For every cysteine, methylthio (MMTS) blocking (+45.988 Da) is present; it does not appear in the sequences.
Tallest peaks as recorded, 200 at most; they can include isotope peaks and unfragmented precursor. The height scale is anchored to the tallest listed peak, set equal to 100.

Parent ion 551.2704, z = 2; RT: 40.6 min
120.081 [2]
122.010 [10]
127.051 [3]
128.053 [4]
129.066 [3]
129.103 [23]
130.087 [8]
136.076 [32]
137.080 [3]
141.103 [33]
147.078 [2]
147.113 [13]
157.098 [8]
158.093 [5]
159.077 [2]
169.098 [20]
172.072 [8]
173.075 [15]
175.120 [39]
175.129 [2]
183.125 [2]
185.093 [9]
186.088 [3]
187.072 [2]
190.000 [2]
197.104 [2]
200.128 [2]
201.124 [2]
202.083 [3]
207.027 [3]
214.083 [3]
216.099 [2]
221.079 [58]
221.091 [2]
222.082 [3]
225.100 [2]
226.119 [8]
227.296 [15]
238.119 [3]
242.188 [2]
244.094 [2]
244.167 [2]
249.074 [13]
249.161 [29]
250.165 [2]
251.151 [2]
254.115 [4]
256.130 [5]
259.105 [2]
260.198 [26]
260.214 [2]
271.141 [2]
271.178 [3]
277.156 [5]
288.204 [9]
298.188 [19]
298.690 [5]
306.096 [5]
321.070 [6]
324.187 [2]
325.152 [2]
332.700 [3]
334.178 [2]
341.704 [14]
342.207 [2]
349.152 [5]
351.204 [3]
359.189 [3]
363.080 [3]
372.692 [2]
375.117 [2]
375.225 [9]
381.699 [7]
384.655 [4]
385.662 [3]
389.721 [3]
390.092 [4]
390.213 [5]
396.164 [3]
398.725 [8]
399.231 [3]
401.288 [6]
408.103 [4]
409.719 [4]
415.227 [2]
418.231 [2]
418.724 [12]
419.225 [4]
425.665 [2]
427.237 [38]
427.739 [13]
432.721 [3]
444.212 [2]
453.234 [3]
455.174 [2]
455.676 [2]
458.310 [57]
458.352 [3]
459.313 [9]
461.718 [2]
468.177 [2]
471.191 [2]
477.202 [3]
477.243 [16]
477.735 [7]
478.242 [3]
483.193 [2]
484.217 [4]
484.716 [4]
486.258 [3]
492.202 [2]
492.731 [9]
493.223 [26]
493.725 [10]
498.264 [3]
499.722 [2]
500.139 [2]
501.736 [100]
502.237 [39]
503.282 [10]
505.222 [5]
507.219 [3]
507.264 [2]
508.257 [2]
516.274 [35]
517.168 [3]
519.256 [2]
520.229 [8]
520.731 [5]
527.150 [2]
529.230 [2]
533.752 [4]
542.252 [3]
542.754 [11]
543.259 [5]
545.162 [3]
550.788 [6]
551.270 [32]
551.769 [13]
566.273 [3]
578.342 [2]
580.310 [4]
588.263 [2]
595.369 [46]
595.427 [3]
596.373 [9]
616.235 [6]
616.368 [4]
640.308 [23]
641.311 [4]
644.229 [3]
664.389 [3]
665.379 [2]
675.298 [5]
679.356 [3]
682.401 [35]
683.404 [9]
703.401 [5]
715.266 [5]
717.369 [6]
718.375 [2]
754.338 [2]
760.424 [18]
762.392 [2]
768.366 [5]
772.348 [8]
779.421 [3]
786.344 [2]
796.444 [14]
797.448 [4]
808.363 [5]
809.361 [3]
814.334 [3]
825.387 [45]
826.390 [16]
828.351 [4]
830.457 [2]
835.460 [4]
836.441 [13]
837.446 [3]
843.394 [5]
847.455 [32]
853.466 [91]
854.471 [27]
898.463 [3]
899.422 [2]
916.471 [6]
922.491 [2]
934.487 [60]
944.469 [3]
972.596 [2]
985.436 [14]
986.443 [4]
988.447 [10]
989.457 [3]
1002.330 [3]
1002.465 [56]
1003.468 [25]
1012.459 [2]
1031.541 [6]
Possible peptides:
1. VCGNSHGLIR [almost certain]
Elemental formula: C44H76N16O13S2
Mass error: +3.9 ppm
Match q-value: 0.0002
Order not shown by the fragments: none
Fragment assignments: 175.120 (y1), 288.204 (y2), 401.288 (y3), 458.310 (y4), 595.369 (y5), 298.188 (y5^2+), 682.401 (y6), 341.704 (y6^2+), 796.444 (y7), 398.725 (y7^2+), 853.466 (y8), 427.237 (y8^2+), 1002.465 (y9), 501.736 (y9^2+), 249.074 (b2), 306.096 (b3), 644.229 (b6), 814.334 (b8), 158.093 (y1-NH3), 271.178 (y2-NH3), 578.342 (y5-NH3), 664.389 (y6-H2O), 665.379 (y6-NH3), 332.700 (y6-H2O^2+), 779.421 (y7-NH3), 389.721 (y7-H2O^2+), 390.213 (y7-NH3^2+), 835.460 (y8-H2O), 836.441 (y8-NH3), 418.231 (y8-H2O^2+), 418.724 (y8-NH3^2+), 985.436 (y9-NH3), 492.731 (y9-H2O^2+), 493.223 (y9-NH3^2+), 221.079 (a2), 616.235 (a6), 786.344 (a8), 542.754 (precursor-NH3^2+), 551.270 (precursor^2+), 172.072 (int GN), 197.104 (int SH-CO), 202.083 (int NS), 207.027 (int CG), 225.100 (int SH), 259.105 (int GNS), 321.070 (int CGN), 396.164 (int GNSH), 408.103 (int CGNS), 222.082 (a2 iso1), 298.690 (y5^2+ iso1), 342.207 (y6^2+ iso1), 399.231 (y7^2+ iso1), 419.225 (y8-NH3^2+ iso1), 427.739 (y8^2+ iso1), 459.313 (y4 iso1), 493.725 (y9-NH3^2+ iso1), 502.237 (y9^2+ iso1), 543.259 (precursor-NH3^2+ iso1), 551.769 (precursor^2+ iso1), 596.373 (y5 iso1), 683.404 (y6 iso1), 797.448 (y7 iso1), 837.446 (y8-NH3 iso1), 854.471 (y8 iso1), 986.443 (y9-NH3 iso1), 1003.468 (y9 iso1)

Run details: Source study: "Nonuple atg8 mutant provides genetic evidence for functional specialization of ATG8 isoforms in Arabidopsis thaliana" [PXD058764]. Taxon: Arabidopsis thaliana. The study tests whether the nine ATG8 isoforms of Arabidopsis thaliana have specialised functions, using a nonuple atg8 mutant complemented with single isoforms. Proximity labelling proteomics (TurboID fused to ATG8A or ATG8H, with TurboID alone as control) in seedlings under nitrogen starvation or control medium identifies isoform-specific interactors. Digestion protease: trypsin. The instrument in this experiment was Orbitrap Exploris 480; ions were fragmented by HCD.